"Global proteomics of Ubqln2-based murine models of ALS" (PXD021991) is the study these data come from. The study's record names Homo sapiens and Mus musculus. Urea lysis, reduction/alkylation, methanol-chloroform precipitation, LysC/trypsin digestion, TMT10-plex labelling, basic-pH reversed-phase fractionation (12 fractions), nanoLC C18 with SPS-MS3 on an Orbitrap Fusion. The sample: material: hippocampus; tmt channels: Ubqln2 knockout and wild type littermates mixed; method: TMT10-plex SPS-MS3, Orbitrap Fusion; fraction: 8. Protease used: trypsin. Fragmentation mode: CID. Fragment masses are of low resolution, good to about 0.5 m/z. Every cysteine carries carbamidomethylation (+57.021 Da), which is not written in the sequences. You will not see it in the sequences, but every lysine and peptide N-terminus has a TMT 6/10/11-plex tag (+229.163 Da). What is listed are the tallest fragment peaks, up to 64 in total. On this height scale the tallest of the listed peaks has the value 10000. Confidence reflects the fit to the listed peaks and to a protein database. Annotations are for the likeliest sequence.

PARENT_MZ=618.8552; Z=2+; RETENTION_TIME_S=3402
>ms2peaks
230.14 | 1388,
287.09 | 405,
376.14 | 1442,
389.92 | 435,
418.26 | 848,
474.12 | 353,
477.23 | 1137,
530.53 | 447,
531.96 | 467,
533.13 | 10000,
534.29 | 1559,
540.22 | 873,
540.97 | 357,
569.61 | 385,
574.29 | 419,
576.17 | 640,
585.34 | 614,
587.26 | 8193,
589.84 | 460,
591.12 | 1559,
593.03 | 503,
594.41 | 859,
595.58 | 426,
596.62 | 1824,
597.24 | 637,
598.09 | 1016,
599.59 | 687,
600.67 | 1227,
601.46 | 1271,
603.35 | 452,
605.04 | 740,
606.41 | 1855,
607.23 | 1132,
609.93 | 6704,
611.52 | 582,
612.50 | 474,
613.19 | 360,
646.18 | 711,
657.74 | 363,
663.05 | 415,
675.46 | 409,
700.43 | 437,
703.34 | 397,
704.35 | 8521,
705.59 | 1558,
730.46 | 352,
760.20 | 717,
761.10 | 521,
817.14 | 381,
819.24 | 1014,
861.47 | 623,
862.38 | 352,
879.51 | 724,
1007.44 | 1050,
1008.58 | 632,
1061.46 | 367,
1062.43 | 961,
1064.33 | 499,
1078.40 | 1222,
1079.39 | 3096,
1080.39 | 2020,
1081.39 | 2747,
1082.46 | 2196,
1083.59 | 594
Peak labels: 376.14 (y1), 477.23 (y2), 591.12 (y3), 704.35 (y4), 819.24 (y5), 287.09 (b1), 418.26 (b2), 533.13 (b3), 646.18 (b4), 760.20 (b5), 574.29 (y3-NH3), 609.93 (parent-H2O++), 534.29 (b3 iso1)
Possible sequences:
1. GMDLNTK (very strong, 99%)
Mods: only the fixed ones
Theoretical neutral mass: 1235.6950 Da
Explained intensity: 41%
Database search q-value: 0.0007
Observed mass: 1235.696 Da
Residues whose order the peaks leave open: none